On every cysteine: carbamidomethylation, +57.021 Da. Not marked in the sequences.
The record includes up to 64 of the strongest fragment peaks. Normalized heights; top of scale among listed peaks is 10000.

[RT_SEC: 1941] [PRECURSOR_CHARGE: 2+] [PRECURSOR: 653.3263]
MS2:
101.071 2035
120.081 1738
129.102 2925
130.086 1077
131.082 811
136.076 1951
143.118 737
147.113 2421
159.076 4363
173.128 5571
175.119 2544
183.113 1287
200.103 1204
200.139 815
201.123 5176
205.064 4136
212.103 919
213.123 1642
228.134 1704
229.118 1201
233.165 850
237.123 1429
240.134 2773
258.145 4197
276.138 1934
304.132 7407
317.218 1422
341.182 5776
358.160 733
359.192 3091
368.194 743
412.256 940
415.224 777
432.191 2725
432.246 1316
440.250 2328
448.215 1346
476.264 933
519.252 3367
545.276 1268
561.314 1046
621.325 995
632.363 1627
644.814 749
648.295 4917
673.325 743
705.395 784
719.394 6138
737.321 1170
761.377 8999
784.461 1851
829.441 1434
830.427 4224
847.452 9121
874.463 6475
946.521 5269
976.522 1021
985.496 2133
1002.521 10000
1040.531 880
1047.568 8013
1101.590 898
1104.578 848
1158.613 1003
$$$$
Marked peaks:
y1+ +R 175.119
y4+ +SAD 448.215
y5+ +A 519.252
y6+ +E 648.295
y7+ +L 761.377
y8+ +I 874.463
y9+ +Q 1002.521
y10+ +V 1101.590
y11+ +G 1158.613
b2+ +M[Oxidation]G 205.064
b3+ +V 304.132
b4+ +Q 432.191
b5+ +I 545.276
y9-NH3+ 985.496
b3-CH4SO+ 240.134
b4-CH4SO+ 368.194
a3+ 276.138
prec-CH4SO++ 621.325
prec-NH3++ 644.814
imm Q 101.071
Rank 1: M[Oxidation]GVQILEASADR
How sure: 0.99
Other possibilities: none found
Molecular formula: C53H92N16O20S | Calculated mass: 1304.6395 Da | Intensity explained: 39% | Cleavages seen: 9 of 11 | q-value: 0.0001 | From protein: Thioesterase (C0Q91_25575, A0A2A2UNY7)
Further peaks fit a co-eluting peptide: TGVTVQSSLDAVK, 2+, precursor 652.85. Ions: y1+ 147.113, b2+ 159.076, b3+ 258.145, y3+ 317.218, b4+ 359.192, y4+ 432.246, y6+ 632.363, y7+ 719.394, y8+ 847.452, y9+ 946.521, y10+ 1047.568

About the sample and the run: The peptides come from proteins digested with trypsin. MS/MS on Orbitrap Exploris 480, fragmentation by HCD.